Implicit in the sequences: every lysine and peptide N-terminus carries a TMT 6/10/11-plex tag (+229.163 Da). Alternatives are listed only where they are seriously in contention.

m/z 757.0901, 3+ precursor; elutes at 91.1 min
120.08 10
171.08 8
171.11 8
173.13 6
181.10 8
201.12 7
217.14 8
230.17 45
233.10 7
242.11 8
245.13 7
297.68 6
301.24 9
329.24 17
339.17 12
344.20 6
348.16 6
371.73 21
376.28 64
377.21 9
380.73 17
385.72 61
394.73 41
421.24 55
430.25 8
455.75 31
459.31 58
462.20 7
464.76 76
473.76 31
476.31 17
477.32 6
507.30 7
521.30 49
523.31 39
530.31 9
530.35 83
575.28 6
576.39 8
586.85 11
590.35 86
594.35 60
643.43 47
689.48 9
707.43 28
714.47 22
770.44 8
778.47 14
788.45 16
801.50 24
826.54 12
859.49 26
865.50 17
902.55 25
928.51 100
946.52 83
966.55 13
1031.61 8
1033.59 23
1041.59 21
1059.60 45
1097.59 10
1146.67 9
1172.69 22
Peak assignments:
376.28  y1 +K
523.31  y2 +M[+15.9949]
594.35  y3 +A
297.68  y3(2+)
707.43  y4 +L
778.47  y5 +A
865.50  y6 +S
966.55  y7 +T
1097.59  y8 +M
329.24  b1 +V
476.31  b2 +F
590.35  b3 +N
788.45  b5 +PT
859.49  b6 +A
946.52  b7 +S
1059.60  b8 +I
1172.69  b9 +I
459.31  y2-CH4SO
530.35  y3-CH4SO
643.43  y4-CH4SO
714.47  y5-CH4SO
801.50  y6-CH4SO
902.55  y7-CH4SO
1033.59  y8-CH4SO
1146.67  y9-CH4SO
770.44  b5-H2O
928.51  b7-H2O
1041.59  b8-H2O
301.24  a1
1031.61  a8
173.13  int(SI-CO)
201.12  int(SI)
217.14  int(IM-CO)
233.10  int(MT)
245.13  int(IM)
120.08  F immonium
230.17  intact tag
Proposed sequence: VFNPTASIIMTSALAM[+15.9949]K
Confidence: secure
PTMs: oxidation on M16
Molecular formula: C96[13C]8H175N21[15N]2O28S2
Calculated monoisotopic mass: 2268.2627 Da
Precursor error: -6.3 ppm
Explained intensity: 67%
Cleavages seen: 15 of 16

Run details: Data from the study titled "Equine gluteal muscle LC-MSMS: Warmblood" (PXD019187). Material from Equus caballus was analysed. Sample details: strain: Warmblood; material: gluteus medius muscle; mixed groups: myofibrillar myopathy and control horses in one TMT10 set; extract: RIPA buffer protein extract, tryptic peptides. Cleavage enzyme: trypsin. The data come from Q Exactive HF.